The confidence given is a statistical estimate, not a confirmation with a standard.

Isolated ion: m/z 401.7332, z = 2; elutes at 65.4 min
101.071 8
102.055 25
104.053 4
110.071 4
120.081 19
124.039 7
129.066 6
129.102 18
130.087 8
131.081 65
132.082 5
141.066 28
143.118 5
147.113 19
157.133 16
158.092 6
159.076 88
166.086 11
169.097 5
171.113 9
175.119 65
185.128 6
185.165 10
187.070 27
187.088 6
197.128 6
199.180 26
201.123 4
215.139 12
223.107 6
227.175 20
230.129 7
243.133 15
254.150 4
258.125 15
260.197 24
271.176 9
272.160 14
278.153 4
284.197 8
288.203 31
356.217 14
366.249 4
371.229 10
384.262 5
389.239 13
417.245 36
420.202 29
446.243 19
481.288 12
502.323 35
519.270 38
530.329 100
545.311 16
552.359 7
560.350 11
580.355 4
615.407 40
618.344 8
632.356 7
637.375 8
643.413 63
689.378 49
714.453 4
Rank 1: IGIVGMGR
Assignment confidence: 0.95
Modifications: none; Theoretical neutral mass: 801.4531 Da; Precursor mass error: -1.6 ppm; Explained intensity: 18%; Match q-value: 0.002; Precursor neutral mass: 801.452 Da
Assigned peaks: imm. M (104.053), a2 (143.118), y1-NH3 (158.092), b2 (171.113), y1 (175.119), b3 (284.197), y4 (420.202), y5 (519.270), y6 (632.356), y7 (689.378)

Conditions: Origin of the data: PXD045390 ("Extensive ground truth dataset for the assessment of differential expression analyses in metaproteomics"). The proteins had been digested by trypsin. MS instrument: Orbitrap Exploris 480 | fragmentation: HCD.